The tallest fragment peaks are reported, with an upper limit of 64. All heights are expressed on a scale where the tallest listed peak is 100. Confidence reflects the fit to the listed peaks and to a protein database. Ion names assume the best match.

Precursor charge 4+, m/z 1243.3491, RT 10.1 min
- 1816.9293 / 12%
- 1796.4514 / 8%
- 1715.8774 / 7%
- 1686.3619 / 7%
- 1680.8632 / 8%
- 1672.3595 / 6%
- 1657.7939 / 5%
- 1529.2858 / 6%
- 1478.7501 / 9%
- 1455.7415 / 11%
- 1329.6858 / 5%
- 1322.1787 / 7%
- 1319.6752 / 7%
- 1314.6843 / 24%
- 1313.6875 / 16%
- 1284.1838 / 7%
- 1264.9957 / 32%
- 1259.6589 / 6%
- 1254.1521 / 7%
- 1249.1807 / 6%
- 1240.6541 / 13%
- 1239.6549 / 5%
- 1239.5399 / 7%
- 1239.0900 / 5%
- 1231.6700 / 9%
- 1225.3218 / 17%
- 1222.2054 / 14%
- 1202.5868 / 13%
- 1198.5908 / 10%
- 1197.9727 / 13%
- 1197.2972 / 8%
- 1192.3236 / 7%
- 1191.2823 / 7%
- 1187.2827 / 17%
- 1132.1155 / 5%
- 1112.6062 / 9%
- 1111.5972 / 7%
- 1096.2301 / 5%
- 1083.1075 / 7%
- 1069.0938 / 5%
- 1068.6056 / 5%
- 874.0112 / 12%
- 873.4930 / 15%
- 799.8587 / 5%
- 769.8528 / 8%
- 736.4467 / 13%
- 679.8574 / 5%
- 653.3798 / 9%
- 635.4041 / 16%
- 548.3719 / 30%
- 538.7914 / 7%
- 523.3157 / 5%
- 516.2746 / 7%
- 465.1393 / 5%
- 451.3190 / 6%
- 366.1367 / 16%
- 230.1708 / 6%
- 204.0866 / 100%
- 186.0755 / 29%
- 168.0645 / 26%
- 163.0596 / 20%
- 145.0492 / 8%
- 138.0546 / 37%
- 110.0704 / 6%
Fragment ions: HexNAc fragment at 138.0546; HexNAc-2H2O at 168.0645; HexNAc-H2O at 186.0755; HexNAc at 204.0866; HexHexNAc at 366.1367; y1 at 451.3190; b2 at 523.3157; y2 at 548.3719; y3 at 635.4041; y4 at 736.4467; y10^2 at 873.4930; y7-H2O at 1111.5972; y7-H2O+i at 1112.6062; Y0^3 at 1197.2972; y16-H2O^2 at 1239.6549; Y1^3 at 1264.9957; y17^2 at 1284.1838; y9 at 1313.6875; y9+i at 1314.6843
Suggested sequence: [TMTpro]-FAEINGSALC[Carbamidomethyl]SYNLK[TMTpro]PSEYTTSPK[TMTpro] carrying about 1378 Da of N-glycan of unsettled composition, taking the precursor as the M+2 isotope peak, 90%
Measured neutral mass: 4969.367 Da

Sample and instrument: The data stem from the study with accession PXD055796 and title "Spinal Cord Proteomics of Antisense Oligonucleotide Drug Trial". Organism of origin: Homo sapiens. The sample: run type: fraction series; material: spinal cord tissue; extract: high-pH reversed-phase peptide fraction; fraction: 23. Cleaved with trypsin. Mass spectrometer Orbitrap Astral, fragmentation HCD.